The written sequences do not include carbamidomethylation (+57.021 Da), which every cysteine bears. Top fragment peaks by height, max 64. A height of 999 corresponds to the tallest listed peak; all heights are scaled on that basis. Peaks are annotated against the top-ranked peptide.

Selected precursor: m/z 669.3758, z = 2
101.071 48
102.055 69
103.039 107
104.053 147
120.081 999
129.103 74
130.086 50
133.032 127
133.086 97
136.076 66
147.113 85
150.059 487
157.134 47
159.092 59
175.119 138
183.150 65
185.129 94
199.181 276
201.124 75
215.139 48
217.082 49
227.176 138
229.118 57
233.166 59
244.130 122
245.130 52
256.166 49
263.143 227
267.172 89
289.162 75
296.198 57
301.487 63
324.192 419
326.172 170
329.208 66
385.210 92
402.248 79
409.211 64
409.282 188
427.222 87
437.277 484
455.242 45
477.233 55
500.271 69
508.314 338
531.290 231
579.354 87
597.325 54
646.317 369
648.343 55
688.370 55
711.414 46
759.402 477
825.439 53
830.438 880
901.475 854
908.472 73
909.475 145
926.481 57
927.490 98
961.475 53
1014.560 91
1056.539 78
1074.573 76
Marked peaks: 175.12: y1 +R | 289.16: y2 +N | 402.25: y3 +I | 531.29: y4 +E | 646.32: y5 +D | 759.40: y6 +L | 830.44: y7 +A | 901.48: y8 +A | 1014.56: y9 +L | 324.19: b3 +[Gln->pyro-Glu]-QVL | 437.28: b4 +L | 508.31: b5 +A | 579.35: b6 +A | 296.20: a3 | 409.28: a4 | 157.13: internal LA-CO | 185.13: internal LA | 199.18: internal LL-CO | 201.12: internal LD-CO | 227.18: internal LL | 229.12: internal LD | 256.17: internal LAA | 101.07: imm Q | 102.06: imm E
Potential peptides:
#1 [Gln->pyro-Glu]-QVLLAALDEINR, probability 99%
Modifications: cyclisation to pyroglutamate on the N-terminus
Formula: C59H100N16O19
Theoretical neutral mass: 1336.7351 Da
Precursor error: +1.5 ppm
Backbone bonds with an ion: 9 of 11
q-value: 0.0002
Observed mass: 1336.737 Da
Residues the ladder does not order: Q1-L3

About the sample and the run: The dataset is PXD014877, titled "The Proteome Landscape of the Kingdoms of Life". Experimental condition: organism: Gallus gallus; fraction: high-pH fraction 7. The protease used was trypsin. Mass spectrometer: Q Exactive. Fragmentation method: HCD.